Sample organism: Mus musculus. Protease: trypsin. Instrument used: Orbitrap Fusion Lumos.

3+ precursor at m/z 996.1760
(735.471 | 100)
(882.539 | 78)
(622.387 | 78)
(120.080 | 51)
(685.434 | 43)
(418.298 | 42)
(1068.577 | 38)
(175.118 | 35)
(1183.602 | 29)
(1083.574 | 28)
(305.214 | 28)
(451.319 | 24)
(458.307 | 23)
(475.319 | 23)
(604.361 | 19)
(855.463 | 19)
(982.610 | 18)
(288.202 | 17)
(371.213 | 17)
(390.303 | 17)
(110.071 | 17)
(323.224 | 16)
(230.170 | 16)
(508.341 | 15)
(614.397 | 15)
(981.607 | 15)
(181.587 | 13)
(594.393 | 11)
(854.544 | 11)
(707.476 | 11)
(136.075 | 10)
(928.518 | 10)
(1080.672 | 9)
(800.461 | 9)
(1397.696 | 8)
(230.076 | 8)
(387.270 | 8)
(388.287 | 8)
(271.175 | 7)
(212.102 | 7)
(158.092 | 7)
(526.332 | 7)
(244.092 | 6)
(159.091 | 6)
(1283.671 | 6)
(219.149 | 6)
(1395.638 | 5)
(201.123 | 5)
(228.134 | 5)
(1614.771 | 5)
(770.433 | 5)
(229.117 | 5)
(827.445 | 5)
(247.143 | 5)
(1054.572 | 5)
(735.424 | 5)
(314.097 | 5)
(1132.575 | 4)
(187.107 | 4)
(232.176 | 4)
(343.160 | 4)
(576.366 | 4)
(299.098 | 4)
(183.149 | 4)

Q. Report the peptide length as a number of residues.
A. Residues: 25.

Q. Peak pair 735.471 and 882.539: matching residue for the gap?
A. Gap of 147.068 observed, consistent with residue mass 147.068 for phenylalanine (F).

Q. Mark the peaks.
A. 120.08 F immonium, 158.09 y_1-17, 175.12 y_1, 219.15 internal-FV-28, 228.13 internal-AGV, 230.08 internal-ND, 244.09 internal-QD, 247.14 internal-FV, 271.18 y_2-17, 288.20 y_2, 305.21 tag ion, 343.16 internal-DAGV, 387.27 y_3, 390.30 a_1, 418.30 b_1, 458.31 y_4, 475.32 b_2, 594.39 a_3, 614.40 y_6, 622.39 b_3, 685.43 y_7, 707.48 a_4, 735.47 b_4, 800.46 y_8, 854.54 a_5, 882.54 b_5, 928.52 y_9, 981.61 b_6, 982.61 b_6+i, 1068.58 y_11-64, 1080.67 b_7, 1132.58 y_11, 1183.60 y_12-64, 1397.70 y_14-64

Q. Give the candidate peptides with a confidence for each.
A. [+304.2071]-IGFIFVVNDSEDVDGM[+15.9949]QDAGVAVLR
Chance of being right: 0.99

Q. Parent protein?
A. UDP-glucose:glycoprotein glucosyltransferase 1 (Uggt1, Q6P5E4), residues 529 to 553.

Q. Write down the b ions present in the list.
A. b1, b2, b3, b4, b5, b6 and b7.